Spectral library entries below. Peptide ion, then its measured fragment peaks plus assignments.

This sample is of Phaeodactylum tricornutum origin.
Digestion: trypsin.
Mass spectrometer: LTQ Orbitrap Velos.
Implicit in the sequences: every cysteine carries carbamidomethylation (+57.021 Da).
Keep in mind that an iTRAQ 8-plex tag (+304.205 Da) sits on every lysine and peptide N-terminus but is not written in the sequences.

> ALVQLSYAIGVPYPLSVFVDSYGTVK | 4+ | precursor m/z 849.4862
136.076 858 imm Y
171.108 177
219.195 384
221.197 154
233.129 238
257.093 171
261.123 155
299.170 226
398.241 170
415.275 199
449.783 540
451.315 999 y1
458.794 194
517.308 167
517.810 170
531.317 794
540.325 259
550.386 378 y2
575.842 547
588.402 183 b3
597.411 170
606.575 148
639.348 211
651.432 202 y3
660.893 289
702.385 191
708.451 829 y4
766.463 251
773.432 192
774.446 181
796.458 166
807.446 178
827.789 196
829.543 409 b5
831.489 163
841.014 166
851.403 154
851.527 194
858.470 502 y13²⁺
858.982 342
898.576 277 b6-H2O
899.563 289 b6-NH3
916.579 315 b6
920.540 235
924.545 221
980.535 200
988.535 441 y15²⁺
989.040 915 y15²⁺ 13C
1018.504 222
1038.583 222
1051.460 159
1061.635 173 b7-H2O
1066.582 414 y17²⁺
1073.580 346 y7
1079.652 190 b7
1096.619 323
1102.601 150
1131.652 178
1150.681 414 b8
1181.687 261
1319.718 191 y9
1320.721 393
1321.770 320
1419.816 187
Confidence: 99%

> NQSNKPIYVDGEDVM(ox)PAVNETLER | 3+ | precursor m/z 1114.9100
143.099 51
147.109 46
175.119 152 y1
201.183 126
203.183 80
219.194 152
221.193 108
223.201 59
305.209 84 intact tag
419.252 150 b1
514.772 63 y9²⁺
518.291 73 y4
547.306 73 b2
576.849 60
590.844 465 b5²⁺
681.916 143
695.913 340 b7²⁺
748.385 78 b4
761.377 174 y6
763.447 95
777.444 427 b8²⁺
826.980 282 b9²⁺
860.446 87 y7
876.480 112
883.992 50
884.493 578 b10²⁺
912.999 70 b11²⁺
931.485 58 y8
962.500 51
977.526 178 b12²⁺
1011.506 56 y9-NH3
1026.523 100 b13-NH3²⁺
1028.537 814 y9
1035.037 446 b13²⁺
1070.572 86
1084.575 207 b14²⁺
1087.567 67
1087.899 190
1093.269 98
1093.572 999 p-CH4SO³⁺
1094.557 108
1108.901 104 p-H2O³⁺
1111.572 193 y10-CH4SO
1126.088 118
1158.088 201 b15²⁺
1175.570 176 y10
1180.689 99 b5
1210.635 146 y11-CH4SO
1274.648 96 y11
1325.658 75 y12-CH4SO
1389.649 69 y12
1390.612 47
1463.768 72
1487.752 202
1511.269 47 b22-H2O²⁺
1511.734 219 y14-CH4SO
1519.752 127
1531.280 56
1575.729 175 y14
1626.746 92 y15-CH4SO
1690.753 67 y15
1725.818 47 y16-CH4SO
1888.909 45
1952.915 51 y17
Confidence: 99%

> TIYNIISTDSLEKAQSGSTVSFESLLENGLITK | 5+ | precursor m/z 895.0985
136.076 52 imm Y
141.093 70
147.109 62
203.184 90
219.194 133
221.194 312
259.092 47
305.207 109
341.706 46
398.726 160
399.221 53
441.274 43
451.314 366 y1
455.269 335
511.813 159
519.338 133 b2
546.305 48
552.361 999 y2
555.330 53
555.828 65
596.842 37
665.445 646 y3
682.404 48 b3
696.735 40
698.367 43
754.914 42
778.529 114 y4
791.770 70
796.445 346 b4
835.553 170 y5
867.800 42
888.815 37
900.478 36
900.839 42
901.148 40
909.531 448 b5
929.832 49
949.596 224 y6
977.451 54
1022.624 178 b6
1023.615 77
1044.085 116 b13²⁺
1045.235 37
1050.585 64
1061.631 46
1065.549 40
1073.517 36
1078.636 214 y7
1079.615 167 b14²⁺
1109.664 58 b7
1128.615 42
1143.642 70 b15²⁺
1144.138 110 b15²⁺ 13C
1187.139 57 b16²⁺
1187.671 62
1191.726 63 y8
1216.160 51
1231.970 55
1232.312 162
1251.133 38
1310.221 48
1359.239 69 b20²⁺
1394.727 42 b10-H2O
1403.283 49
Confidence: 99%

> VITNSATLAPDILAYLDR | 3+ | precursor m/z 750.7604
175.119 173 y1
184.070 15
185.092 41 internal-PD-CO
187.144 30 internal-IT-CO
213.087 189 internal-PD
215.139 42 internal-IT
242.113 41
284.123 22 internal-APD
285.119 21
290.147 25 y2
298.175 25
300.704 20
305.209 25
309.707 22
326.171 133 internal-PDI
356.157 17
357.725 42
369.211 18
376.283 18 a1
386.203 15 y3-NH3
397.211 20
401.240 160
403.231 50 y3
404.277 198 b1
410.246 162
436.759 95
439.256 30 internal-PDIL
457.206 16
473.289 21
478.280 32
478.774 48
482.293 22
487.283 174
496.289 145
510.287 37
517.362 216 b2
529.827 77
538.292 95 y9²⁺
543.825 43
566.293 111 y4
570.287 22
600.399 28 b3-H2O
618.410 92 b3
637.329 185 y5
732.451 113 b4
801.474 55 b5-H2O
819.484 96 b5
863.499 192 y7
872.508 24 b6-H2O
873.494 20 b6-NH3
890.519 171 b6
947.541 41
972.562 26
973.558 389 b7-H2O
978.526 115 y8
991.569 260 b7
1075.578 999 y9
1086.644 42 b8-H2O
1087.630 22 b8-NH3
1104.656 79 b8
1146.612 215 y10
1175.687 100 b9
1259.692 86 y11
1360.745 58 y12
Confidence: 99%

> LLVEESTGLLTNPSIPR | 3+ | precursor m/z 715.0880
102.055 166 imm E
159.112 54
173.129 57
175.119 102 y1
183.150 51
214.082 91
216.098 47 internal-TN
219.195 76
255.145 76 y2-NH3
259.092 68 internal-EE
272.172 316 y2
280.164 65 internal-PSI-H2O
298.174 61 internal-PSI
305.209 97
315.727 49
402.246 62
404.278 187
414.214 302
418.294 200 b1
444.769 80
451.314 107
452.279 226
472.291 52 y4
517.362 118
520.797 104
531.377 340 b2
549.313 60
558.336 429
558.818 107
569.340 524 y5
615.344 109
630.445 358 b3
668.881 66
673.363 367
683.385 251 y6
700.892 51
730.368 999
759.488 288 b4
784.430 513 y7
827.423 156
873.478 634
875.511 52
888.530 180 b5
897.514 288 y8
921.508 47
940.511 195
941.503 113
957.554 54 b6-H2O
972.551 143
975.570 79 b6
1010.605 72 y9
1027.539 78
1059.581 56
1067.618 133 y10
1076.642 52
1084.572 51
1115.622 124 b8-H2O
1116.606 166
1133.634 383 b8
1153.577 184
1171.594 62
1203.634 184
1246.712 168 b9
1255.685 52 y12
Confidence: 90%

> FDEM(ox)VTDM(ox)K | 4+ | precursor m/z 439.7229
102.055 140 imm E
139.086 99
141.095 74
143.101 74
143.108 66
145.101 108
147.107 80
149.116 76
153.108 999
157.097 378
158.081 148
159.104 76
160.088 123
161.111 145
162.094 171
163.097 198
164.107 55
201.184 191
205.190 111
217.081 105
219.116 128
219.194 242
221.194 64
223.201 111
245.077 124
259.075 88
263.070 67
263.102 65
267.680 111 y2-CH4SO²⁺
277.085 83
299.678 113 y2²⁺
305.209 413 intact tag
325.193 95
366.713 84
374.101 83 internal-DEM(ox)-H2O
375.716 98 y4-CH4SO²⁺
388.284 63
392.112 190 internal-DEM(ox)
398.712 75 y4-H2O²⁺
407.717 124 y4²⁺
418.289 76
421.237 58
422.255 79
425.253 60
451.314 725 y1
452.278 410 b1
463.190 54
534.352 84 y2-CH4SO
538.762 66
539.179 61
547.766 130
567.305 508 b2
598.350 142 y2
649.380 80 y3-CH4SO
696.347 376 b3
713.378 199 y3
731.419 88
733.425 75
735.430 59
737.434 90
739.441 82
750.423 117 y4-CH4SO
814.423 199 y4
843.381 200 b4
Confidence: 99%